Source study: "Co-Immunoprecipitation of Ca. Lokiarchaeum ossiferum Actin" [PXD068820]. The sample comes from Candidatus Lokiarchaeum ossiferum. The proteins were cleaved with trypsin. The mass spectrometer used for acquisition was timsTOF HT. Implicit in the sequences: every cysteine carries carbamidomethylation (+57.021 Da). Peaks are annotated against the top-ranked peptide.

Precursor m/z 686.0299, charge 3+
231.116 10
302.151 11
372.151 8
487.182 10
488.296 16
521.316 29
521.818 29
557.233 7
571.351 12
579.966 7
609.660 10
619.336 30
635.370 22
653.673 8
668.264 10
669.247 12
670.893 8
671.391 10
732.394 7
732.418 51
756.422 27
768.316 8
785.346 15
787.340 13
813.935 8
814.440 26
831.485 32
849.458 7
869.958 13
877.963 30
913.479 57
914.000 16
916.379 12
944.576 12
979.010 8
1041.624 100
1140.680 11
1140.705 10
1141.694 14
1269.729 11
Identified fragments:
231.116	b2
302.151	b3
372.151	int(GNAE)
488.296	y4
521.316	y9 2+
521.818	y9 2+ 13C
619.336	y5
635.370	y11 2+
670.893	y12 2+
671.391	y12 2+ 13C
732.418	y6
756.422	y14 2+
787.340	b9
813.935	y15 2+
831.485	y7
849.458	y16 2+
877.963	y17 2+
913.479	y18 2+
916.379	b10
944.576	y8
979.010	y19 2+
1041.624	y9
1140.680	y10
1269.729	y11
Match: VMAGADGNAEVPLVLMANKR
How sure: 0.99
Modifications: none
Intensity explained: 75%
Bond coverage: 15 of 19
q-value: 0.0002
Protein match: Uncharacterized protein (NEF87_004594, A0ABY6HXQ7)
Residues: 122-141
Species: Candidatus Lokiarchaeum
Measured neutral mass: 2055.068 Da